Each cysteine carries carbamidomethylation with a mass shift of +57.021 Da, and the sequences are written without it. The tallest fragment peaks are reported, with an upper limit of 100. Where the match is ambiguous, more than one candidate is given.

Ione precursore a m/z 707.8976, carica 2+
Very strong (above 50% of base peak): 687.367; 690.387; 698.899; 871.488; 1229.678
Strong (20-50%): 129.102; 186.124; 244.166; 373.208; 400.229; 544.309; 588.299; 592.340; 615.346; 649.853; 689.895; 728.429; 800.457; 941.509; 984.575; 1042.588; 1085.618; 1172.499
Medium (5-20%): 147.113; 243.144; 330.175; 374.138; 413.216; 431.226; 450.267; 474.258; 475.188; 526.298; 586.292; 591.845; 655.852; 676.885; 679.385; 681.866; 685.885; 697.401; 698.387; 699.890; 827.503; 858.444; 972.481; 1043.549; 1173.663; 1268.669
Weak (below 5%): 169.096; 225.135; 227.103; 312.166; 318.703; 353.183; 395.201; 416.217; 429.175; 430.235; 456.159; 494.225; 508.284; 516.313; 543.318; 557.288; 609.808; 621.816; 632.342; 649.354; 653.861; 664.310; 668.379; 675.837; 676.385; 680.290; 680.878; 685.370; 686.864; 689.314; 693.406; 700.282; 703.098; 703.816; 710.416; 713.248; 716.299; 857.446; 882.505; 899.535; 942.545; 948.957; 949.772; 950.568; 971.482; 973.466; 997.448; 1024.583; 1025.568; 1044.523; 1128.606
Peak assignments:
  147.113 y1 +K
  373.208 y3 +PE
  474.258 y4 +T
  588.299 y5 +N
  687.367 y6 +V
  800.457 y7 +I
  871.488 y8 +A
  984.575 y9 +L
  1085.618 y10 +T
  543.318 y10^2
  1229.678 y12 +GS
  679.385 y13^2 +K
  186.124 b2 +GK
  243.144 b3 +G
  330.175 b4 +S
  431.226 b5 +T
  544.309 b6 +L
  615.346 b7 +A
  728.429 b8 +I
  827.503 b9 +V
  1042.588 b11 +NT
  1268.669 b13 +PE
  129.102 y1-H2O
  169.096 b2-NH3
  225.135 b3-H2O
  312.166 b4-H2O
  413.216 b5-H2O
  526.298 b6-H2O
  710.416 b8-H2O
  1024.583 b11-H2O
  1025.568 b11-NH3
  516.313 a6
  698.899 p-H2O^2
  227.103 int PE
Call: GKGSTLAIVNTPEK (prob. 0.99)
Elemental formula: C61H107N17O21 | Intensity explained: 58% | Neutral mass: 1413.781 Da | Stretches of unproven order: P12-E13

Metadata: Note that fragmentation was by HCD. Origin: chemical peptide synthesis.